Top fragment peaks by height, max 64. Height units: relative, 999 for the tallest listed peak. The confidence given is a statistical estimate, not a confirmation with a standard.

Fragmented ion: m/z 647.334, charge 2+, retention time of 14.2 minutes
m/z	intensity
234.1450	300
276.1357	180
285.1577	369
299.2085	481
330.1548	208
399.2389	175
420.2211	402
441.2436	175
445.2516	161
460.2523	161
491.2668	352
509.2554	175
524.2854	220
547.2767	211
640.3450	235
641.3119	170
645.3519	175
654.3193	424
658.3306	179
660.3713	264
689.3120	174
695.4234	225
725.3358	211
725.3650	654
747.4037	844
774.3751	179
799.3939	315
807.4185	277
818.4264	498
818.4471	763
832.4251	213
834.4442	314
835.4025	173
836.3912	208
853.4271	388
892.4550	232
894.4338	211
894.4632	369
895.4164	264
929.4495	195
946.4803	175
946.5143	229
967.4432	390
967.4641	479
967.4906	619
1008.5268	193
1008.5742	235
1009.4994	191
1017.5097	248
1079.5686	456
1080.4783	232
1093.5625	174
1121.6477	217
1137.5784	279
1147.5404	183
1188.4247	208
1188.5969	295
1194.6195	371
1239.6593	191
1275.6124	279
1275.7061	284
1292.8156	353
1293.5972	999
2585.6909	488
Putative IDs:
1. VGGINQAYAWSK 99%
Mods: none
Molecular formula: C59H88N16O17
Calculated monoisotopic mass: 1292.6513 Da
Share of listed intensity explained: 24%
Measured neutral mass: 1292.653 Da
Identified fragments:
* 234.1450 = y2
* 285.1577 = GIN internal
* 420.2211 = y3
* 441.2436 = b5
* 491.2668 = y4
* 640.3450 = b7
* 654.3193 = y5
* 725.3650 = y6
* 835.4025 = y7-18
* 836.3912 = y7-17
* 853.4271 = y7
* 967.4641 = y8
* 1137.5784 = y10
* 1147.5404 = b11

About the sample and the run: The enzyme used for digestion was trypsin. MS used: Q Exactive HF.